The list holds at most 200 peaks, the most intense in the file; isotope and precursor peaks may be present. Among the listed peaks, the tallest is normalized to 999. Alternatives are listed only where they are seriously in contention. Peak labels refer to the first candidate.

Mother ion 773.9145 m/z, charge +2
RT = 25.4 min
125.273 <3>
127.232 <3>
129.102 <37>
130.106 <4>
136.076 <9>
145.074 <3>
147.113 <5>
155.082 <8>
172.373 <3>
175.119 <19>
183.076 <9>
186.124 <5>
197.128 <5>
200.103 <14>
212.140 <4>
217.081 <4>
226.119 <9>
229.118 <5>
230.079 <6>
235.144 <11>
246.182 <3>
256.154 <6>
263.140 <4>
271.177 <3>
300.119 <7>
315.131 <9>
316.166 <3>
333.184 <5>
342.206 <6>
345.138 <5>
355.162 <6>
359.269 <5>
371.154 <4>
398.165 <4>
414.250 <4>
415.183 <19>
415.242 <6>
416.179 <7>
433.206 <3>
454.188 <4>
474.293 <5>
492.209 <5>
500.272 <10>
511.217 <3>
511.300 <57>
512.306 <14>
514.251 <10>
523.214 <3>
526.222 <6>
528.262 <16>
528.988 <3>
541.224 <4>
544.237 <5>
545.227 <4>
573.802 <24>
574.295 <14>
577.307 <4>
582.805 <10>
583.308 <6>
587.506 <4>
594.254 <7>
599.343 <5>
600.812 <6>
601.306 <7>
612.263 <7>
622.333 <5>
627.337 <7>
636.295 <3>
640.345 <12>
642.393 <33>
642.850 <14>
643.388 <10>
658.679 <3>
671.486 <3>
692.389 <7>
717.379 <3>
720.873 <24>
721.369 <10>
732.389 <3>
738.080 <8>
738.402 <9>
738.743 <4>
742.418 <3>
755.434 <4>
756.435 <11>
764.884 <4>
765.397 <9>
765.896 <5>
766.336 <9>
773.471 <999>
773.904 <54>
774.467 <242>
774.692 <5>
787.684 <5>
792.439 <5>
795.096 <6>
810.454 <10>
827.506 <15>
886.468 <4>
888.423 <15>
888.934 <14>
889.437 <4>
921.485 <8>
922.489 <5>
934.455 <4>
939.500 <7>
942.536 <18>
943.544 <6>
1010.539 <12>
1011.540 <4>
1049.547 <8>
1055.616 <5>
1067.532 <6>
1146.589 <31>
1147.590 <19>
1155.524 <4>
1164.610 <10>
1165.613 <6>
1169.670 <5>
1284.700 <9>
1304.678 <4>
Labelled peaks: 175.119: y1 +R; 333.184: y3 +TG; 642.393: y6 +PVL; 827.506: y8 +GK; 942.536: y9 +D; 1055.616: y10 +L; 1169.670: y11 +N; 1284.700: y12 +D; 642.850: y12²⁺; 692.389: y13²⁺ +V; 263.140: b2 +YV; 492.209: b4 +DN; 316.166: y3-NH3; 888.423: b8-NH3; 235.144: a2; 765.397: precursor-NH3²⁺; 136.076: Imm-Y; 765.896: precursor-NH3²⁺ M+1; 943.544: y9 M+1
Proposed sequence: YVDNLDGKPVLTGR
Certainty: very high, 99%
Competing matches: none
Modified residues: none | Chemical formula: C68H111N19O22 | Mass error: -0.4 ppm | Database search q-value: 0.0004 | Measured neutral mass: 1545.814 Da

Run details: Proteins were digested with trypsin. The fragmentation method was HCD, and the measurements were made on LTQ Orbitrap Elite.